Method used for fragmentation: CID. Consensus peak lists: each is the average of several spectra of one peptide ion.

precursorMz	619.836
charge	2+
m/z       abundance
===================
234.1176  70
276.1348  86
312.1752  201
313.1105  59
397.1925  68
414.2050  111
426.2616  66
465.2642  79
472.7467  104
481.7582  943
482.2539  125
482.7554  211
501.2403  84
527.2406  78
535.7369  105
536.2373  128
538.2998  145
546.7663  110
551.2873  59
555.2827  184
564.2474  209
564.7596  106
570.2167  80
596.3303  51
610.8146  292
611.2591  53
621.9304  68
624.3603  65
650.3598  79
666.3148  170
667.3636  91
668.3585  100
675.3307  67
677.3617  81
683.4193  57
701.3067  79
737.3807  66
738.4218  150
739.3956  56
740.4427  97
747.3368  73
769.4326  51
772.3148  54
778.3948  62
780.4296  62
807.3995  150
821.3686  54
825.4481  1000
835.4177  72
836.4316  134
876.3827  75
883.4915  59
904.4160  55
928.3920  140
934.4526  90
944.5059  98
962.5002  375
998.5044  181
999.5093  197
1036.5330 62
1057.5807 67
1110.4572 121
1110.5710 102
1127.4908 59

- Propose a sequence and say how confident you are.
  - YLHSAEILHR - 0.99

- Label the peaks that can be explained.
  y2: 312.1752
b3: 414.2050
y8-18^2: 472.7467
y8^2: 481.7582
y8^2+i: 482.2539
b4: 501.2403
y9^2: 538.2998
precursor-18^2: 610.8146
y5-17: 650.3598
y5: 667.3636
b6: 701.3067
y6: 738.4218
y7: 825.4481
y8-18: 944.5059
y8: 962.5002
y9-18: 1057.5807

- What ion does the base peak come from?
  m/z 825.4481, ion y7, the last 7 residues (SAEILHR), charge 1+.

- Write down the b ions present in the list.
  b3, b4 and b6.